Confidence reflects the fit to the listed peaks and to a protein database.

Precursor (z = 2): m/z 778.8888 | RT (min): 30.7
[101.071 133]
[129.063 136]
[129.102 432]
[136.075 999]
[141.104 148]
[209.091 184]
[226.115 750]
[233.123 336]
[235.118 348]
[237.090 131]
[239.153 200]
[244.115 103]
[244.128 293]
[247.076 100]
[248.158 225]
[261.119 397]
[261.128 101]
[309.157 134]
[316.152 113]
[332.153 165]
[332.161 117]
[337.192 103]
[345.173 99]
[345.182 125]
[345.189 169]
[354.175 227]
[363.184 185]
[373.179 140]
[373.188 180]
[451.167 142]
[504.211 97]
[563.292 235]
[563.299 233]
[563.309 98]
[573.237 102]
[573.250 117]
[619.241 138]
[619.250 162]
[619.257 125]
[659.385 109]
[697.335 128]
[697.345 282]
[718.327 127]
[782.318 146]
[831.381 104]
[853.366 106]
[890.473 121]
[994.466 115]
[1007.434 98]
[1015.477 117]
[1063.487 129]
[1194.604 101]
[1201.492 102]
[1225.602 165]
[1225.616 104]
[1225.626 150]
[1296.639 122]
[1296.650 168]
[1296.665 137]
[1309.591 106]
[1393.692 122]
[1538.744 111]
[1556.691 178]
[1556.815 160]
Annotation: 136.075 Imm-Y, 226.115 int PAG, 233.123 a2, 248.158 y2, 261.119 b2, 332.161 b3, 345.173 y3-H2O, 363.184 y3, 563.299 y5, 619.250 int PAGFMD, 697.345 y13 2+, 782.318 b7, 890.473 y8, 994.466 b9, 1063.487 b10-H2O, 1194.604 b11, 1225.616 y11, 1296.650 y12, 1309.591 b12, 1393.692 y13
Putative peptide: YPAGFMDVISIDKT - 99%
Modified residues: none
Calculated monoisotopic mass: 1555.7592 Da
Precursor error: +2.4 ppm
Intensity explained: 42%
Bond coverage: 8 of 13
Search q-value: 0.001
Protein match: Small ribosomal subunit protein eS4, X isoform (RPS4X, P62701)
Protein positions: 82-95
Observed mass: 1555.763 Da

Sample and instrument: Material from Homo sapiens was analysed. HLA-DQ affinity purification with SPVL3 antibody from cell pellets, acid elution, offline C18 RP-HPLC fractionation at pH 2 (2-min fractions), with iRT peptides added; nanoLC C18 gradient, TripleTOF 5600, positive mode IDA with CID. Sample details: run type: fraction series; strain: IHW09061; material: HLA-homozygous B lymphoblastoid cells; medium: RPMI with 15% fetal bovine serum and sodium pyruvate; extract: HLA-DQ-bound peptides (SPVL3 antibody affinity eluate); fraction: RP-HPLC fraction 24. Which protease was used? None; the peptides were measured undigested. Source instrument: TripleTOF 5600.